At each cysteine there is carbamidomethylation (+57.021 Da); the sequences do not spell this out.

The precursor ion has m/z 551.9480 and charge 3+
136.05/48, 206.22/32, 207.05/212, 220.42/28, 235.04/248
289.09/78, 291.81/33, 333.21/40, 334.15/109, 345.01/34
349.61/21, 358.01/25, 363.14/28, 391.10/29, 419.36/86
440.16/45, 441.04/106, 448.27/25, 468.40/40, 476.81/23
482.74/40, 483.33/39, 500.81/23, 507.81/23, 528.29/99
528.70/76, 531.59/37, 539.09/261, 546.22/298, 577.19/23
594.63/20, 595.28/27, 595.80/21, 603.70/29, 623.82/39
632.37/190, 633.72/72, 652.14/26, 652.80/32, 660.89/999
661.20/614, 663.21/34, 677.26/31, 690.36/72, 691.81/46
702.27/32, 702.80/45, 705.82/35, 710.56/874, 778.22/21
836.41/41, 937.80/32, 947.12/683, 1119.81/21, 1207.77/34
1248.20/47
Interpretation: AYVGGELKPNGGAHAGR (prob. 99%)
Modified residues: none; Elemental formula: C71H112N24O22; Cleavages seen: 9 of 16; From protein: Sulfite reductase, dissimilatory-type, subunit alpha (dsrA, A0A975GRQ8); Position in protein: 253-269; Organism: Desulfonema magnum; Measured neutral mass: 1652.822 Da; Order not shown by the fragments: P9-A13, H14-R17
Fragment assignments:
ion	m/z
y4	440.16
y9	836.41
y10^2	482.74
y11^2	539.09
y12^2	603.70
y13^2	632.37
y14^2	660.89
y14^3	441.04
y15^2	710.56
y16^3	528.29
b2	235.04
b3	334.15
b4	391.10
b5	448.27
b6	577.19
b7	690.36
b15-H2O^2	702.80
a2	207.05
a4	363.14
p-H2O^3	546.22
imm(Y)	136.05

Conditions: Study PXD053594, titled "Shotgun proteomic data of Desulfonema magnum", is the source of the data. Species of origin: Desulfonema magnum str. Montpellier. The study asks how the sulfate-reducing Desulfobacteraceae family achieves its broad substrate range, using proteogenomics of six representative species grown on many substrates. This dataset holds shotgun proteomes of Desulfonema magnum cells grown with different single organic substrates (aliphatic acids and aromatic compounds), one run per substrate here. Sample details: material: cells; medium: propionate; extract: whole-cell lysate, in-solution tryptic digest (shotgun). Digestion was done with trypsin. Acquired on Bruker Daltonics amaZon series. MS2 resolution: low (0.5 m/z tolerance).